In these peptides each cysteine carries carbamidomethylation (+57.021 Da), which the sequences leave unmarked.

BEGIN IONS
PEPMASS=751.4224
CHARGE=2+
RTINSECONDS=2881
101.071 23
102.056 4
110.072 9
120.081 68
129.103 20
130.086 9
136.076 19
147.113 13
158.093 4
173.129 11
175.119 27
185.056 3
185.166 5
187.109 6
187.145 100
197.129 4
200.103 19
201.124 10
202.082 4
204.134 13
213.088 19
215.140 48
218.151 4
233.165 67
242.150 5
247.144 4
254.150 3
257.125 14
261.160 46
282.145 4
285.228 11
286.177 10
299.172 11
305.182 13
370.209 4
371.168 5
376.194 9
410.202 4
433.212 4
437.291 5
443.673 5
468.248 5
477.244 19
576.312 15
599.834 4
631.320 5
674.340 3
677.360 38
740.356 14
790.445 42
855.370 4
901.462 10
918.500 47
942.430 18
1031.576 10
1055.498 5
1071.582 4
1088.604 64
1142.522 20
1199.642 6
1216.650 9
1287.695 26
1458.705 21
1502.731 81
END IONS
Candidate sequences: {"TLAQGLQLTVTSNR": "firm"}
Chemical formula: C63H112N20O22
Calculated mass: 1500.8260 Da
Precursor error: +2.8 ppm
Explained intensity: 51%
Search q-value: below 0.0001
From protein: Glycosyl hydrolase family 13 catalytic domain-containing protein (HMPREF9195_02376, A0AA87NNQ5)
Protein positions: 807-820
Residues the ladder does not order: T1-L2, S12-N13
Fragment assignments:
y1 175.119
y3 376.194
y4 477.244
y5 576.312
y6 677.360
y7 790.445
y8 918.500
y9 1031.576
y10 1088.604
y12 1287.695
b2 215.140
b3 286.177
y1-17 158.093
y10-17 1071.582
y11-17 1199.642
y11-18^2 599.834
b2-18 197.129
a2 187.145
int. TV-28 173.129
int. AQ 200.103
int. TV 201.124
int. SN 202.082
int. LQ 242.150
int. AQG 257.125
int. QGL 299.172
int. LAQG 370.209
immonium Q 101.071
Looks chimeric with: IFVSLSDGSQYSAK, 2+, precursor 751.38. Ions: y1 147.113, y2 218.151, b2 261.160, y3 305.182, y4 468.248, y7 740.356, y10 1055.498

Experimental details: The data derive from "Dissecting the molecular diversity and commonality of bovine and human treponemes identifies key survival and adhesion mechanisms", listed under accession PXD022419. Experimental condition: material: cell pellet. Proteolysis was carried out with trypsin. These spectra were measured on Q Exactive.